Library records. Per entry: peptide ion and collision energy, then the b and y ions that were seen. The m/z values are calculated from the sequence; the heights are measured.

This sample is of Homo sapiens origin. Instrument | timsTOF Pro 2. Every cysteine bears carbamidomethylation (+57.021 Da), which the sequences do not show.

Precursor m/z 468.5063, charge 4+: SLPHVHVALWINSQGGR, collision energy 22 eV
289.162 100 y3
417.220 81 y4
477.780 77 b9++
504.252 46 y5
534.303 56 b5
570.819 50 b10++
618.295 51 y6
671.362 70 b6
731.379 81 y7
841.468 36 b8
954.552 60 b9
1140.631 64 b10

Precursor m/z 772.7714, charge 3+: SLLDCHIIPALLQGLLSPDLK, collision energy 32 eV
472.277 24 y4
485.782 100 y9++
542.324 50 y10++
559.309 59 y5
560.795 29 b10++
617.337 80 b11++
672.393 32 y6
673.879 45 b12++
766.419 49 b14++
785.477 25 y7
839.408 21 b7
842.498 38 y8
923.019 92 b17++
952.492 43 b8
970.557 42 y9
971.545 11 b18++
1002.053 40 y18++
1120.582 26 b10
1233.666 50 b11
1346.750 21 b12

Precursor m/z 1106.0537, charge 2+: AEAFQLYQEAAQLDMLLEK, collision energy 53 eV
389.239 66 y3
547.251 31 b5
660.335 73 b6
748.391 38 y6
823.398 24 b7
861.475 48 y7
951.457 31 b8
989.534 48 y8
1060.571 40 y9
1080.500 100 b9
1131.608 13 y10
1260.650 12 y11
1551.772 57 y13

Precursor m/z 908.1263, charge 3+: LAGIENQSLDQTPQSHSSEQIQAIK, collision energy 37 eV
260.197 14 y2
331.234 32 y3
355.234 31 b4
484.277 38 b5
598.320 26 b6
700.435 14 y6
726.378 41 b7
726.876 41 y13++
777.400 55 y14++
841.429 27 y15++
898.942 30 y16++
926.494 27 b9
955.484 38 y17++
999.000 25 y18++
1041.521 15 b10
1063.030 26 y19++
1120.051 100 y20++
1184.572 32 y21++
1269.625 35 y23++
1270.627 22 b12
1288.633 35 b24++

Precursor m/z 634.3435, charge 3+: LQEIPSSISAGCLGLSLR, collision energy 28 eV
288.203 37 y2
375.235 100 y3
473.761 18 y9++
488.319 93 y4
830.440 37 y16++
868.477 4 b8
946.514 25 y9
955.509 6 b9
1026.547 8 b10
1413.704 15 b14

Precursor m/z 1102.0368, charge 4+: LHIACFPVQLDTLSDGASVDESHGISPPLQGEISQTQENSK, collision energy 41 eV
348.188 78 y3
435.271 65 b4
461.217 81 y8++
477.230 81 y4
517.759 96 y9++
533.779 82 b9++
595.302 62 b5
605.289 30 y5
647.834 19 b11++
674.821 90 y12++
742.370 6 b6
754.900 77 b13++
798.416 64 b14++
828.415 77 y15++
834.395 60 y7
871.931 88 y16++
884.440 8 b16++
919.959 37 b17++
921.427 80 y8
928.473 95 y17++
938.492 17 b8
1013.009 90 b19++
1034.511 42 y9
1066.550 6 b9
1135.044 51 b21++
1163.554 63 y10
1178.560 88 b22++
1220.575 49 y11
1284.115 100 y24++
1332.142 65 b25++
1348.144 41 y26++
1375.658 58 b26++
1405.657 99 y27++
1449.173 80 y28++
1508.793 19 b13
1529.253 17 b29++
1613.753 50 y31++
1621.793 31 b31++